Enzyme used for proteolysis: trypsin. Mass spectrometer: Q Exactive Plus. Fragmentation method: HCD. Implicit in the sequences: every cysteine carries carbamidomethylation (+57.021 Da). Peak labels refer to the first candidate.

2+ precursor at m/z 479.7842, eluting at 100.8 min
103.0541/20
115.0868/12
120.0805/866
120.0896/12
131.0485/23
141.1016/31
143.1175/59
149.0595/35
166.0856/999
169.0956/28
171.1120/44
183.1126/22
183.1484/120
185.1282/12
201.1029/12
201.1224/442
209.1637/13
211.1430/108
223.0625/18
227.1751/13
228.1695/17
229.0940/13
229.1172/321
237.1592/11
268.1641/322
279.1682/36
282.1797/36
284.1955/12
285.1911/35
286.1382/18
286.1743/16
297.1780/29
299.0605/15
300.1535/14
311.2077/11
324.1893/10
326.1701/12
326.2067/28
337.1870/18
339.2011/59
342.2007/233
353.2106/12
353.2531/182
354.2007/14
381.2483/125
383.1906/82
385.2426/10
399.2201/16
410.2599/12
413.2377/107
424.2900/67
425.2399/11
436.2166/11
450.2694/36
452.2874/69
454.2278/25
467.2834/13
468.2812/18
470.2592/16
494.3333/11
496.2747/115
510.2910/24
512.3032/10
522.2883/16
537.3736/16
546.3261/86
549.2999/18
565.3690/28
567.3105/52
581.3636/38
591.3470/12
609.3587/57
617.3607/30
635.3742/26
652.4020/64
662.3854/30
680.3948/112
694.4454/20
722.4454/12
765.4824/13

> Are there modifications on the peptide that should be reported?
No modification to report.

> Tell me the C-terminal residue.
Residue: phenylalanine (F).

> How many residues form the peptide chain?
The peptide has 9 residues.

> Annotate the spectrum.
y1 +F: 166.0856
y2 +I: 279.1682
y5 +PLG: 546.3261
y6 +A: 617.3607
b2 +DL: 229.1172
b3 +L: 342.2007
b4 +A: 413.2377
b5 +P: 510.2910
b7 +LG: 680.3948
b3-H2O: 324.1893
b7-H2O: 662.3854
a2: 201.1224
a4: 385.2426
a7: 652.4020
internal AP-CO: 141.1016
internal LG-CO: 143.1175
internal AP: 169.0956
internal LG: 171.1120
internal PL-CO: 183.1484
internal LA: 185.1282
internal PL: 211.1430
internal LL: 227.1751
internal PLG: 268.1641
internal LAP: 282.1797
internal LGI: 284.1955
internal APLG: 339.2011
internal PLGI: 381.2483
imm F: 120.0805

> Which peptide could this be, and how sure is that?
DLLAPLGIF
Reliability: probable

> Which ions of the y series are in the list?
y1, y2, y5 and y6.

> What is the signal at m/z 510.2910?
m/z 510.2910 = b5; the first 5 residues (DLLAP), charge 1+.